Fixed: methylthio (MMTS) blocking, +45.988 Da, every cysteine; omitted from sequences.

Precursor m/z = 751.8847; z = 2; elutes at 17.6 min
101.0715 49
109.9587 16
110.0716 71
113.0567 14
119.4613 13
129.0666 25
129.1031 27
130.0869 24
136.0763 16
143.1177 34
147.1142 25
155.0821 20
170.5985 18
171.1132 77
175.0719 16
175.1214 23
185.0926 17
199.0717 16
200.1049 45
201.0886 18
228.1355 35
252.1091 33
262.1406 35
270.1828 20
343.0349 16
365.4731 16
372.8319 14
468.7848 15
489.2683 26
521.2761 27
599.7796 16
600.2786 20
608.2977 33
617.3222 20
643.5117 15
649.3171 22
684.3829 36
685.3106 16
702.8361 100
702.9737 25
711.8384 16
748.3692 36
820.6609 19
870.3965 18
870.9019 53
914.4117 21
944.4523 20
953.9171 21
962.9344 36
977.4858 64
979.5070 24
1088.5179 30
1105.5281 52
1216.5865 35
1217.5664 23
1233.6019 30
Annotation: 147.11 y1 | 262.14 y2 | 489.27 y5 | 617.32 y6 | 748.37 y7 | 977.49 y9 | 1105.53 y10 | 1233.60 y11 | 171.11 b2 | 270.18 b3 | 129.10 y1-H2O | 130.09 y1-NH3 | 1088.52 y10-NH3 | 1216.59 y11-NH3 | 608.30 y11-H2O++ | 143.12 a2 | 228.14 int AGV | 101.07 imm Q
What it could be:
  VAVQQTQMQAGVDK: 0.99
Modifications: none
Chemical formula: C62H107N19O22S
Error: -0.7 ppm
Explained intensity: 41%
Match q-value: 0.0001
Source protein: Protein transport protein TIP20 (TIP20, P33891)
Protein positions: 81-94
Taxon: Saccharomyces cerevisiae

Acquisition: The sample originates from Saccharomyces cerevisiae. Experimental condition: material: mitochondria; method: Orbitrap Exploris 480, DDA positive mode. The proteins had been digested by trypsin.